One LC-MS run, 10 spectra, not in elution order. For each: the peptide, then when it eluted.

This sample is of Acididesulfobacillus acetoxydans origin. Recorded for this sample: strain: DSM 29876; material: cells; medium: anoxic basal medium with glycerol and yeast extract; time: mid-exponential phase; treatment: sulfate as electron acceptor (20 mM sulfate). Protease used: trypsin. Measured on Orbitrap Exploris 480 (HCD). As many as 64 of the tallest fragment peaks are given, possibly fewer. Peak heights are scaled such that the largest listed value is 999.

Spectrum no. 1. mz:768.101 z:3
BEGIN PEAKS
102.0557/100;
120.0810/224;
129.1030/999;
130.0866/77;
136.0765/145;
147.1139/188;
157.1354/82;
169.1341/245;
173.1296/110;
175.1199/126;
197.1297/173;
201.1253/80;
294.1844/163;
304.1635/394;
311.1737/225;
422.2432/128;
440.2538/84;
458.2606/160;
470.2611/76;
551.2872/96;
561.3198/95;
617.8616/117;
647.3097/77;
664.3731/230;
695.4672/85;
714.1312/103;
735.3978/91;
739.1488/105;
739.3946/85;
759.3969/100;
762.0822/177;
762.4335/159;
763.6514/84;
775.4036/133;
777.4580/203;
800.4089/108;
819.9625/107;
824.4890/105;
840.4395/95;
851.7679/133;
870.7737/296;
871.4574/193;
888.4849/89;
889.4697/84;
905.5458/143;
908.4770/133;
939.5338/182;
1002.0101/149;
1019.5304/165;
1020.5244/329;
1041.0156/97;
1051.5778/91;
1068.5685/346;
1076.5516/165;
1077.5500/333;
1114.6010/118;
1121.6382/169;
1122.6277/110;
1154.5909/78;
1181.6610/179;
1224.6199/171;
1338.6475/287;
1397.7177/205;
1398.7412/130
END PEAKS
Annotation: 147.1139 -> y1 +K, 294.1844 -> y2 +F, 422.2432 -> y4 +GA, 551.2872 -> y5 +E, 664.3731 -> y6 +L, 777.4580 -> y7 +I, 905.5458 -> y8 +K, 1121.6382 -> y10 +SE, 561.3198 -> y10^2, 617.8616 -> y11^2 +L, 695.4672 -> b6, 939.5338 -> b8 +ED, 1068.5685 -> b9 +E, 1181.6610 -> b10 +L, 819.9625 -> b14^2, 129.1030 -> y1-H2O, 130.0866 -> y1-NH3, 157.1354 -> a2, 762.4335 -> precursor-NH3^3, 102.0557 -> imm(E), 120.0810 -> imm(F)
Putative IDs:
#1 AIQRLIEDELSEKILEGAFK (prob. 99%)
tR = 40.0 min

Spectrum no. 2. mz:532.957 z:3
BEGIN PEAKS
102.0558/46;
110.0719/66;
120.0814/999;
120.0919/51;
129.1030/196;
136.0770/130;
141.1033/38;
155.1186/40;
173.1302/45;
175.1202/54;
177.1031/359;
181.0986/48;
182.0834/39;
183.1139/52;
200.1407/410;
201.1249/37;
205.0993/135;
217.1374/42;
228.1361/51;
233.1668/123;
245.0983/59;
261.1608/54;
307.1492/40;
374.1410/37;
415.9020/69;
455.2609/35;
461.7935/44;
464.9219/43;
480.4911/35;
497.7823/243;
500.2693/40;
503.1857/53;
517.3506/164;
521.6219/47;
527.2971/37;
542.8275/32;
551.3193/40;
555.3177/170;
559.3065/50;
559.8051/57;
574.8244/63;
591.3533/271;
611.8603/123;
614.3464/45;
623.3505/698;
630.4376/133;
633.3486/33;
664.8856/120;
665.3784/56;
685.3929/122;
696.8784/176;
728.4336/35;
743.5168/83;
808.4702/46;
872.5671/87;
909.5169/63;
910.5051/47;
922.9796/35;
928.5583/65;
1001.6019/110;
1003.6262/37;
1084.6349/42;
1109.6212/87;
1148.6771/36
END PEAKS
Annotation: 517.3506 -> y4, 630.4376 -> y5 +L, 743.5168 -> y6 +L, 872.5671 -> y7 +E, 1001.6019 -> y8 +E, 574.8244 -> y9^2 +M(ox), 623.3505 -> y10^2 +P, 415.9020 -> y10^3, 696.8784 -> y11^2 +F, 205.0993 -> b2 +GF, 129.1030 -> y1-H2O, 200.1407 -> y3-NH3^2, 542.8275 -> y9-CH4SO^2, 591.3533 -> y10-CH4SO^2, 614.3464 -> y10-H2O^2, 664.8856 -> y11-CH4SO^2, 177.1031 -> a2, 245.0983 -> internal PM(ox), 374.1410 -> internal PM(ox)E, 503.1857 -> internal PM(ox)EE, 102.0558 -> imm(E), 120.0814 -> imm(F)
Putative IDs:
#1 GFFPM(ox)EELLTLRK (prob. 99%)
tR = 31.5 min

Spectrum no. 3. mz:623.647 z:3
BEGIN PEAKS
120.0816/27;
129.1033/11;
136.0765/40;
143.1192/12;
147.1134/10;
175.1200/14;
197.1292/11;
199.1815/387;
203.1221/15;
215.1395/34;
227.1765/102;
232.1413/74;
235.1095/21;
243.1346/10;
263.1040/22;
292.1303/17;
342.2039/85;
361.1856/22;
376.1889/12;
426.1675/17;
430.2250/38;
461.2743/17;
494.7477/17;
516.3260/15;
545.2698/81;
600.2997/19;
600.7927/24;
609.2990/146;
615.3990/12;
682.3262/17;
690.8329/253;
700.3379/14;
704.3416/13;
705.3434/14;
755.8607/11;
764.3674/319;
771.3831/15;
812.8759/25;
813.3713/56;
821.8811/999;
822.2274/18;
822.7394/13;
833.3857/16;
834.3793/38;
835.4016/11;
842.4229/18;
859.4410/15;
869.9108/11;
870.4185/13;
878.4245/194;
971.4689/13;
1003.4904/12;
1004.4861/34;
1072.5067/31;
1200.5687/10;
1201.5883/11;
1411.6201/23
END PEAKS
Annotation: 175.1200 -> y1 +R, 232.1413 -> y2 +G, 361.1856 -> y3 +E, 859.4410 -> y8, 430.2250 -> y8^2, 494.7477 -> y9^2 +E, 545.2698 -> y10^2 +T, 609.2990 -> y11^2 +Q, 690.8329 -> y12^2 +Y, 764.3674 -> y13^2 +F, 821.8811 -> y14^2 +D, 878.4245 -> y15^2 +I, 227.1765 -> b2 +II, 342.2039 -> b3 +D, 700.3379 -> y6-NH3, 771.3831 -> y7-NH3, 842.4229 -> y8-NH3, 1072.5067 -> y10-NH3, 1200.5687 -> y11-NH3, 600.2997 -> y11-H2O^2, 600.7927 -> y11-NH3^2, 682.3262 -> y12-NH3^2, 755.8607 -> y13-NH3^2, 812.8759 -> y14-H2O^2, 813.3713 -> y14-NH3^2, 869.9108 -> y15-NH3^2, 199.1815 -> a2, 235.1095 -> internal DF-CO, 263.1040 -> internal DF, 292.1303 -> internal YQ, 376.1889 -> internal IDF, 426.1675 -> internal DFY, 120.0816 -> imm(F), 136.0765 -> imm(Y), 870.4185 -> y15-NH3^2 iso1
Putative IDs:
#1 IIDFYQTEAAAREEGR (prob. 99%)
tR = 23.8 min

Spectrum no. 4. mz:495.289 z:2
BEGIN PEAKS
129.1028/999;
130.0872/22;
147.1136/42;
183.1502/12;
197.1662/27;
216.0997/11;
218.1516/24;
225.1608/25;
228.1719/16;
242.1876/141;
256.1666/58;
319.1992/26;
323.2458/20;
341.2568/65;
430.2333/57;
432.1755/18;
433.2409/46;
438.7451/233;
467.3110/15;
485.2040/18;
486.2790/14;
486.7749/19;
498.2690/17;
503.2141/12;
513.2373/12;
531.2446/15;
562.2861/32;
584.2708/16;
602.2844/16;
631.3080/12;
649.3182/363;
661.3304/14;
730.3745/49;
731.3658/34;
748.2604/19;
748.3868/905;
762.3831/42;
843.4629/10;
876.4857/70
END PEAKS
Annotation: 147.1136 -> y1 +K, 218.1516 -> y2 +A, 319.1992 -> y3 +T, 433.2409 -> y4 +N, 562.2861 -> y5 +E, 649.3182 -> y6 +S, 748.3868 -> y7 +V, 876.4857 -> y8 +K, 438.7451 -> y8^2, 242.1876 -> b2 +LK, 341.2568 -> b3 +V, 843.4629 -> b8, 129.1028 -> y1-H2O, 130.0872 -> y1-NH3, 631.3080 -> y6-H2O, 730.3745 -> y7-H2O, 731.3658 -> y7-NH3, 430.2333 -> y8-NH3^2, 225.1608 -> b2-NH3, 323.2458 -> b3-H2O, 486.2790 -> precursor-H2O^2, 486.7749 -> precursor-NH3^2, 216.0997 -> internal NT, 228.1719 -> internal KV, 432.1755 -> internal SENT
Putative IDs:
#1 LKVSENTAK (prob. 99%)
tR = 5.9 min

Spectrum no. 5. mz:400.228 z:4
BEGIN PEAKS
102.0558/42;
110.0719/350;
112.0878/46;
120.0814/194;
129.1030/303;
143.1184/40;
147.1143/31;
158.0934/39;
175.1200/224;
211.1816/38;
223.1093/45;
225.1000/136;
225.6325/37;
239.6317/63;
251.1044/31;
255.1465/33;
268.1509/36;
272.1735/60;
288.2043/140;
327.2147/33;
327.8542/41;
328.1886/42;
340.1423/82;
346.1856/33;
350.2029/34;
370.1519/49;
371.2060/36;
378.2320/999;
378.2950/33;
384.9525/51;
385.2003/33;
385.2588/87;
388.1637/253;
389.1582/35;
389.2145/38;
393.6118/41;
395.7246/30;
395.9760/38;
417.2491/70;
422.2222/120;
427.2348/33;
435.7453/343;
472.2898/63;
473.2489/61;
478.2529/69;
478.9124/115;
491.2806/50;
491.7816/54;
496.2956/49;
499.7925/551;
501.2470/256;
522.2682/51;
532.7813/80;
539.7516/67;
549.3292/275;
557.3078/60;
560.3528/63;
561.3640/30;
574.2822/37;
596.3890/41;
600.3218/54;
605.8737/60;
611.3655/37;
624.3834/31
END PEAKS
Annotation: 175.1200 -> y1 +R, 272.1735 -> y2 +P, 385.2588 -> y3 +I, 378.2320 -> y6^2 +VRD, 435.7453 -> y7^2 +D, 499.7925 -> y8^2 +K, 549.3292 -> y9^2 +V, 605.8737 -> y10^2 +L, 225.1000 -> b2 +HS, 388.1637 -> b3 +Y, 501.2470 -> b4 +L, 600.3218 -> b5 +V, 422.2222 -> b7^2 +KD, 158.0934 -> y1-NH3, 255.1465 -> y2-NH3, 427.2348 -> y7-NH3^2, 491.2806 -> y8-NH3^2, 370.1519 -> b3-H2O, 395.7246 -> precursor-H2O^4, 395.9760 -> precursor-NH3^4, 223.1093 -> internal SY-CO, 251.1044 -> internal SY, 371.2060 -> internal DVR, 110.0719 -> imm(H), 112.0878 -> imm(R-NH3), 491.7816 -> y8-NH3^2 iso1
Putative IDs:
#1 HSYLVKDVRDIPR (prob. 99%)
tR = 17.9 min

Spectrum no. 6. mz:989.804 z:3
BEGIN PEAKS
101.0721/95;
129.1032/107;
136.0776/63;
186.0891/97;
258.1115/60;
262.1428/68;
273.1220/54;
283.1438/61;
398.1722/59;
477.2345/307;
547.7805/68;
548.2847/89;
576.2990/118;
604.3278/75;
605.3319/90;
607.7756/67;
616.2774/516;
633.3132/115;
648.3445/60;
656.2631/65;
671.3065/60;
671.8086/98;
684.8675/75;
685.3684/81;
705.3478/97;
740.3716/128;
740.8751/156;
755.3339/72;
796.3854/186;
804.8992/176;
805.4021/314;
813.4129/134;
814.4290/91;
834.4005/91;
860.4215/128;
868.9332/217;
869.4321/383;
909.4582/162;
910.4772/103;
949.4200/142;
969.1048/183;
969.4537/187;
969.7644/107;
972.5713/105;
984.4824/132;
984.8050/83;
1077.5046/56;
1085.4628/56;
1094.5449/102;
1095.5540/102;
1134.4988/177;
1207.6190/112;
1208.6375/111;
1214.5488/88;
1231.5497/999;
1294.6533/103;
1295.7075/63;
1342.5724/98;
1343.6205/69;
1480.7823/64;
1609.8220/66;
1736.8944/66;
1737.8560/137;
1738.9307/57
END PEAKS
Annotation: 262.1428 -> y2 +DK, 477.2345 -> y4 +SQ, 576.2990 -> y5 +V, 705.3478 -> y6 +E, 834.4005 -> y7 +E, 949.4200 -> y8 +D, 1134.4988 -> y10 +GQ, 1231.5497 -> y11 +P, 616.2774 -> y11^2, 633.3132 -> b5, 796.3854 -> b6 +Y, 909.4582 -> b7 +L, 1094.5449 -> b9 +GQ, 547.7805 -> b9^2, 1207.6190 -> b10 +L, 604.3278 -> b10^2, 1294.6533 -> b11 +S, 740.3716 -> b13^2 +GQ, 804.8992 -> b14^2 +E, 868.9332 -> b15^2 +Q, 129.1032 -> y1-H2O, 1214.5488 -> y11-NH3, 607.7756 -> y11-NH3^2, 1342.5724 -> y12-NH3, 671.3065 -> y12-H2O^2, 671.8086 -> y12-NH3^2, 1077.5046 -> b9-NH3, 860.4215 -> b15-NH3^2, 186.0891 -> internal GQ, 258.1115 -> internal QE, 273.1220 -> internal SGQ, 283.1438 -> internal QPG, 398.1722 -> internal PGQD, 101.0721 -> imm(Q), 136.0776 -> imm(Y), 548.2847 -> b9^2 iso1, 740.8751 -> b13^2 iso1, 805.4021 -> b14^2 iso1, 869.4321 -> b15^2 iso1, 1095.5540 -> b9 iso1
Putative IDs:
#1 YGKFHYLGQLSGQEQPGQDEEVSQDK (prob. 99%)
tR = 20.8 min

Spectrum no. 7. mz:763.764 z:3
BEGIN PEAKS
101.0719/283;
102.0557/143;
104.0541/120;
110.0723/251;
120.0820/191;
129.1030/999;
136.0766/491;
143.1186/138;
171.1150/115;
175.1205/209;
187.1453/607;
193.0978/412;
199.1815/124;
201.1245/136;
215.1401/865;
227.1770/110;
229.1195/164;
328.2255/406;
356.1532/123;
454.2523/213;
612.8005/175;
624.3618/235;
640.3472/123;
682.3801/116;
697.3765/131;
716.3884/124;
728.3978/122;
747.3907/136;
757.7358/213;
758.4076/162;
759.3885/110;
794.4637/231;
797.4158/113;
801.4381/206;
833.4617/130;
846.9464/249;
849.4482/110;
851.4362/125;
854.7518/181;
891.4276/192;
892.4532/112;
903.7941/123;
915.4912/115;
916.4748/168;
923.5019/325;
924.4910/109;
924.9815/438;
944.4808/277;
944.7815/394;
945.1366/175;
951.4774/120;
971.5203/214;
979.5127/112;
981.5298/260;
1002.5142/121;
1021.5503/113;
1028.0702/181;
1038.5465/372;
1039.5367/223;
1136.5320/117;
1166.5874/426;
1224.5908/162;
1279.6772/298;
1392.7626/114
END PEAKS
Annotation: 175.1205 -> y1 +R, 454.2523 -> y4 +HAA, 624.3618 -> y6 +GI, 794.4637 -> y8 +GL, 923.5019 -> y9 +E, 1038.5465 -> y10 +D, 1166.5874 -> y11 +Q, 1279.6772 -> y12 +L, 640.3472 -> y12^2, 1392.7626 -> y13 +L, 846.9464 -> y16^2 +GNE, 924.9815 -> y18^2 +GV, 981.5298 -> y19^2 +L, 215.1401 -> b2 +TL, 328.2255 -> b3 +I, 916.4748 -> y18-NH3^2, 187.1453 -> a2, 143.1186 -> internal LG-CO, 171.1150 -> internal LG, 199.1815 -> internal LI-CO, 227.1770 -> internal LI, 101.0719 -> imm(Q), 102.0557 -> imm(E), 110.0723 -> imm(H)
Putative IDs:
#1 TLILGVGNELLQDEGLGIHAAR (prob. 99%)
tR = 36.7 min

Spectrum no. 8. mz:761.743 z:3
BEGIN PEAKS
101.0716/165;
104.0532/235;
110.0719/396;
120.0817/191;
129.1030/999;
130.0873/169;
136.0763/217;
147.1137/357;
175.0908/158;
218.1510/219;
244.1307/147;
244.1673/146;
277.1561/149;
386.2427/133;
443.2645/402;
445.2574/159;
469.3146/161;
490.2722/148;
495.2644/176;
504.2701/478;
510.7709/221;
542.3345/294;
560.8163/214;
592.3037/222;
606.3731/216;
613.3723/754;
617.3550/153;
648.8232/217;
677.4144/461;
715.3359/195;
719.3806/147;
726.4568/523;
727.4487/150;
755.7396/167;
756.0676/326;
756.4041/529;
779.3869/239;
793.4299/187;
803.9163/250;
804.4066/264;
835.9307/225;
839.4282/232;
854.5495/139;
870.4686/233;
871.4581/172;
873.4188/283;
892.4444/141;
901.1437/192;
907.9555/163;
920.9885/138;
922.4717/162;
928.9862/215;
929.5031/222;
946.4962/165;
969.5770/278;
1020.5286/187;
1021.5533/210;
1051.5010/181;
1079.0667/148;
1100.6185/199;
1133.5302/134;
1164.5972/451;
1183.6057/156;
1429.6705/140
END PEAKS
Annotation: 147.1137 -> y1 +K, 218.1510 -> y2 +A, 386.2427 -> y4 +PA, 443.2645 -> y5 +G, 542.3345 -> y6 +V, 613.3723 -> y7 +A, 726.4568 -> y8 +I, 854.5495 -> y9 +K, 969.5770 -> y10 +D, 1100.6185 -> y11 +M, 803.9163 -> y15^2, 839.4282 -> y16^2 +A, 907.9555 -> y17^2 +H, 469.3146 -> b5, 606.3731 -> b6 +H, 677.4144 -> b7 +A, 445.2574 -> b9^2 +PD, 1020.5286 -> b10 +M, 510.7709 -> b10^2, 1183.6057 -> b11 +Y, 592.3037 -> b11^2, 1429.6705 -> b13 +MD, 715.3359 -> b13^2, 779.3869 -> b14^2 +K, 835.9307 -> b15^2 +I, 871.4581 -> b16^2 +A, 920.9885 -> b17^2 +V, 129.1030 -> y1-H2O, 130.0873 -> y1-NH3, 648.8232 -> b12-H2O^2, 755.7396 -> precursor-H2O^3, 756.0676 -> precursor-NH3^3, 244.1307 -> internal DK, 104.0532 -> imm(M), 110.0719 -> imm(H), 136.0763 -> imm(Y), 756.4041 -> precursor-NH3^3 iso1
Putative IDs:
#1 KGGLLHAPDMYMDKIAVGPAAK (prob. 99%)
Probably mixed in: GGQGKVEITHILEEGKGEFAGK (3+), giving 793.4299 -> y8, 870.4686 -> b9, 922.4717 -> y9, 1164.5972 -> y11
tR = 24.8 min

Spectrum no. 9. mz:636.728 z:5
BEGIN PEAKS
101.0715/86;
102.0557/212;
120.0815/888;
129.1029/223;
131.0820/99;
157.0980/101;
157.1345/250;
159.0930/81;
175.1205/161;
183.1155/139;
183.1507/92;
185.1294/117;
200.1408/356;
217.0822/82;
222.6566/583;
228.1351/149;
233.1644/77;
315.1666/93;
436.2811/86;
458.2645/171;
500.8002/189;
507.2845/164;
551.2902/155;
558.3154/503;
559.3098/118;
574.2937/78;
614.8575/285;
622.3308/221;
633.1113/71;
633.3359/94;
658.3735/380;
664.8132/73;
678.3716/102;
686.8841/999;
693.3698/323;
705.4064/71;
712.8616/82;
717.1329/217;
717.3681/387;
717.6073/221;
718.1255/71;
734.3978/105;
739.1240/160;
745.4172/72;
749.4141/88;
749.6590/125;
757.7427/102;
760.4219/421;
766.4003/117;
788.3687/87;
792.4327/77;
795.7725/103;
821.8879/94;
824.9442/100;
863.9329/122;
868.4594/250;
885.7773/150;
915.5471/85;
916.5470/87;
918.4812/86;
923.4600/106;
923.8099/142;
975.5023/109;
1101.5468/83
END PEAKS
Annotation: 175.1205 -> y1 +R, 222.6566 -> y3^2 +IR, 436.2811 -> y7^2, 500.8002 -> y8^2 +E, 558.3154 -> y9^2 +D, 614.8575 -> y10^2 +L, 658.3735 -> y11^2 +S, 686.8841 -> y12^2 +G, 458.2645 -> y12^3, 760.4219 -> y13^2 +F, 507.2845 -> y13^3, 824.9442 -> y14^2 +E, 868.4594 -> y15^2 +S, 975.5023 -> y17^2 +DV, 693.3698 -> y18^3 +K, 885.7773 -> y23^3, 923.4600 -> y24^3 +L, 228.1351 -> b2 +QV, 315.1666 -> b3 +S, 678.3716 -> y12-NH3^2, 622.3308 -> b6-H2O, 664.8132 -> b12-NH3^2, 821.8879 -> b15-H2O^2, 101.0715 -> a1, 200.1408 -> a2, 633.1113 -> precursor-H2O^5, 217.0822 -> internal SE, 102.0557 -> imm(E), 120.0815 -> imm(F)
Putative IDs:
#1 QVSPLDDEFAKDVSEFGSLDELKADIRR (prob. 99%)
tR = 38.5 min

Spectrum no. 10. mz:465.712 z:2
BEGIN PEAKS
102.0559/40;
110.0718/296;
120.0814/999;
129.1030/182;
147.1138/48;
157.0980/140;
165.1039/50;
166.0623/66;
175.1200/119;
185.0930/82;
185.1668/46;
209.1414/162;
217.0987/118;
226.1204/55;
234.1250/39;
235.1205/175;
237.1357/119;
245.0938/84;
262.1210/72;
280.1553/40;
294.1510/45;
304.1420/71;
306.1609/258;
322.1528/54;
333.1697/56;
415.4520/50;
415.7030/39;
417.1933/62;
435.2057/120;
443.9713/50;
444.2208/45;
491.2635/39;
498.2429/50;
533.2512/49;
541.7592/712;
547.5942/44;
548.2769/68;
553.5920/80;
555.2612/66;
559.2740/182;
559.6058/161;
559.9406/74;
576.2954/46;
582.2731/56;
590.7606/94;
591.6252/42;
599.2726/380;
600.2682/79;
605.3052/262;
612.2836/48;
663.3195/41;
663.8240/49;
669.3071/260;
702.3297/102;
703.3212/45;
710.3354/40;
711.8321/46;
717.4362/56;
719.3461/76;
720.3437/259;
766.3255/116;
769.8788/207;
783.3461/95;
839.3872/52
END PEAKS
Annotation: 147.1138 -> y1 +K, 294.1510 -> y2 +M(ox), 498.2429 -> y4 +GF, 555.2612 -> y5 +G, 612.2836 -> y6 +G, 669.3071 -> y7 +G, 783.3461 -> y8 +N, 262.1210 -> b2 +FN, 129.1030 -> y1-H2O, 491.2635 -> y5-CH4SO, 605.3052 -> y7-CH4SO, 766.3255 -> y8-NH3, 245.0938 -> b2-NH3, 234.1250 -> a2, 120.0814 -> imm(F)
Putative IDs:
#1 FNGGGGFM(ox)K (prob. 99%)
Probably mixed in: SPHVNKDSREQFEMR (4+), giving 175.1200 -> y1, 185.0930 -> b2, 306.1609 -> y2, 322.1528 -> b3, 435.2057 -> y3, 582.2731 -> y4, 710.3354 -> y5
tR = 10.4 min